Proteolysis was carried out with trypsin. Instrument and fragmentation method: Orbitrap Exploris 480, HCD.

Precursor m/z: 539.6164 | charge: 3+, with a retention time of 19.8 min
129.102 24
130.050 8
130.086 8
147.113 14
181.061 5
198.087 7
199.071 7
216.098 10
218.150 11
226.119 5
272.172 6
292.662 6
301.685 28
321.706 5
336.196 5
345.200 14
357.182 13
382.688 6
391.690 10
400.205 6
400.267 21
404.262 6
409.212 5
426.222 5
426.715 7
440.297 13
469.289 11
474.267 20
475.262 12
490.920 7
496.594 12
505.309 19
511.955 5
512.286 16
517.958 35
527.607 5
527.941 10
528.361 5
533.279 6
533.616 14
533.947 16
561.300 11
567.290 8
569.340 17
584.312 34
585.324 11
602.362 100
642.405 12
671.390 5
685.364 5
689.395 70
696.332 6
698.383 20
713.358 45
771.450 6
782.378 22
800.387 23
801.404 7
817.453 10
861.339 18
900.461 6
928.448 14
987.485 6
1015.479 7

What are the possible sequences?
{"QRALDESQSPTTRK": "99%"}

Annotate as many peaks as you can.
129.102	y1-H2O
130.086	y1-NH3
147.113	y1
198.087	SQ-H2O internal
216.098	SQ internal
292.662	b5++
301.685	y5++
336.196	y6-H2O++
345.200	y6++
357.182	b6++
391.690	b7-H2O++
404.262	y3
469.289	b4
505.309	y4
533.616	p-H2O+++
533.947	p-H2O+++ M+1
567.290	b5-NH3
584.312	b5
602.362	y5
671.390	y6-H2O
685.364	a6
689.395	y6
696.332	b6-NH3
713.358	b6
782.378	b7-H2O
800.387	b7
817.453	y7
928.448	b8
987.485	a9
1015.479	b9

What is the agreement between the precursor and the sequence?
Referenced to the computed m/z of 539.6165, the error is -0.3 ppm.

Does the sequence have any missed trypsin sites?
n = 2; after R2 and R13.